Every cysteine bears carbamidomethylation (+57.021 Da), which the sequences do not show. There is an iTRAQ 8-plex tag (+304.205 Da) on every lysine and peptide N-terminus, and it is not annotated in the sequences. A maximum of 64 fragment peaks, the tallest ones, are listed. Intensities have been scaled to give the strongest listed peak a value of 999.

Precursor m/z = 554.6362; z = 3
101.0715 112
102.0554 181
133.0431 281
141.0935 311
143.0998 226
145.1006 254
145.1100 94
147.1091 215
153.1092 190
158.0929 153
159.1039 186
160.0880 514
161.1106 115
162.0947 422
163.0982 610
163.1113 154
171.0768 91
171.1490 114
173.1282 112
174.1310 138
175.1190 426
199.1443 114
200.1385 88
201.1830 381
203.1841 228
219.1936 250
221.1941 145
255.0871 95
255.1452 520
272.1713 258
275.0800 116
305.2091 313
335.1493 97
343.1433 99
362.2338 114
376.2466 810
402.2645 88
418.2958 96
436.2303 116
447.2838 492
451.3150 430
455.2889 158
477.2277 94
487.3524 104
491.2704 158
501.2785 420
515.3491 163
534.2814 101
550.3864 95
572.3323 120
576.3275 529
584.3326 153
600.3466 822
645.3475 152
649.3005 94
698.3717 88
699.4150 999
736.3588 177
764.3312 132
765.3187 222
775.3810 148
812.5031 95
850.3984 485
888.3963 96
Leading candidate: AAECNIVVTQPR
Chance of being right: 99%
PTMs: only the fixed ones; Elemental formula: C63[13C]7H120N21[15N]O22S; Calculated monoisotopic mass: 1660.8873 Da; Matched intensity: 46%; Cleavages seen: 10 of 11; From protein: ATP-dependent RNA helicase A (DHX9, Q08211); Residues: 435-446; Species: Homo sapiens; Measured neutral mass: 1660.887 Da
Fragment ions: y6 699.42, y5 600.35, b1 376.25, b3 576.33, y2-NH3 255.15, b2 447.28, b5 850.40, y1 175.12, y4 501.28, Imm-C(cam) 133.04, y2 272.17, Imm-E 102.06, b4 736.36, y1-NH3 158.09, internal CN 275.08, internal VV 199.14, internal VV-CO 171.15, Imm-Q 101.07, y7 812.50

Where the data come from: The analysed material came from Homo sapiens. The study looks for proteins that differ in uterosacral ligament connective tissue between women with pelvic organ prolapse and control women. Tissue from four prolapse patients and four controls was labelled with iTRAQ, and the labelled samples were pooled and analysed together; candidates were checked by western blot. Experimental condition: material: uterosacral ligament connective tissue. For digestion, trypsin was used. Acquisition was done on Q Exactive.